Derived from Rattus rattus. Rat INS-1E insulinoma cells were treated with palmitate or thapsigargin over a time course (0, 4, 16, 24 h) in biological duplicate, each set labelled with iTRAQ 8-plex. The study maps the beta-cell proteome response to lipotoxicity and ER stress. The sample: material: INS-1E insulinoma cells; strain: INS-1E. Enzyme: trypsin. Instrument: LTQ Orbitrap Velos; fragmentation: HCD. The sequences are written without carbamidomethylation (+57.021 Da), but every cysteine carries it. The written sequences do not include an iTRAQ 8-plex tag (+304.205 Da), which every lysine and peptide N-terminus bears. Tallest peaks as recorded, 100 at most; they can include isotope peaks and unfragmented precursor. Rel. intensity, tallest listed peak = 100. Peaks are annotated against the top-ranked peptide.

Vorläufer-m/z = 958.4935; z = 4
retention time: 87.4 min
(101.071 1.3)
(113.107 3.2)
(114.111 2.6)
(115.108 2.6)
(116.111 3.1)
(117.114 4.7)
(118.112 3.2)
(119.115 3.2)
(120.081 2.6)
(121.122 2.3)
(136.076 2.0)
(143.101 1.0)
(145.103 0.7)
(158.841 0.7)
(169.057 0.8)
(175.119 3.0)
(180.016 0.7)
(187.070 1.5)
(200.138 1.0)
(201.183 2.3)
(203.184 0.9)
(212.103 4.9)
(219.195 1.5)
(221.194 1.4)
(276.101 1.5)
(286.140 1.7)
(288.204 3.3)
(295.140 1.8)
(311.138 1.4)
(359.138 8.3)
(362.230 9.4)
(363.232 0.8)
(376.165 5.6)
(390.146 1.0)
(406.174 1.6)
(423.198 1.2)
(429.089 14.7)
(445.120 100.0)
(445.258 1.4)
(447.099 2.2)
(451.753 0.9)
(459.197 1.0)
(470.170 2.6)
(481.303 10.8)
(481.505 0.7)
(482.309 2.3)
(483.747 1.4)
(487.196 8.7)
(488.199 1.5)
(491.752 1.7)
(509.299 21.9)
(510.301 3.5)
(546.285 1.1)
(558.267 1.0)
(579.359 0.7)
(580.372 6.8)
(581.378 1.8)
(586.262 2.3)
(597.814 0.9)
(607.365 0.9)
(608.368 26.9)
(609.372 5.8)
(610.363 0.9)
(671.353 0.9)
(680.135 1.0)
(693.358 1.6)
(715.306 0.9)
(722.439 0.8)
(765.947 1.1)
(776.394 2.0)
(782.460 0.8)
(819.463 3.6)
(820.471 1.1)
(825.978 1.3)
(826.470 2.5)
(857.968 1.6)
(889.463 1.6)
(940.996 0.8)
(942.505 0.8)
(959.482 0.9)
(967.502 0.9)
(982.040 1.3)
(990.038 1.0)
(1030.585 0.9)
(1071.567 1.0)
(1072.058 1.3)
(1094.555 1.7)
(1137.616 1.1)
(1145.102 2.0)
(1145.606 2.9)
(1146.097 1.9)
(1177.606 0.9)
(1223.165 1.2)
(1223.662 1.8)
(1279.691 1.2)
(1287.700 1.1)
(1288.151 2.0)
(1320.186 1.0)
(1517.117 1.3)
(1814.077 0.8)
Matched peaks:
y1 +R 175.119
y2 +L 288.204
y4 +EE 546.285
y5 +F 693.358
y11(2+) 857.968
b1 +G 362.230
b2 +F 509.299
b3 +V 608.368
b5 +PN 819.463
b7 +M(+15.99)Q 1094.555
a2 481.303
a3 580.372
internal-VEG 286.140
internal-PNM(+15.99) 359.138
internal-NM(+15.99)Q 390.146
internal-PNM(+15.99)Q 487.196
internal-PNM(+15.99)QV 586.262
internal-PNM(+15.99)QVE 715.306
imm Q 101.071
imm Y 136.076
reporter 113.107
reporter 114.111
reporter 115.108
reporter 116.111
reporter 117.114
reporter 118.112
reporter 119.115
reporter 121.122
b1 iso1 363.232
a2 iso1 482.309
internal-PNM(+15.99)Q iso1 488.199
b2 iso1 510.301
a3 iso1 581.378
b3 iso1 609.372
b5 iso1 820.471
Suggested sequence: GFVPNM(+15.99)QVEGVFYVNDALEKLM(+31.99)FEELR
Posterior probability: 35%
Other contenders: anything else 65%
Measured neutral mass: 3829.945 Da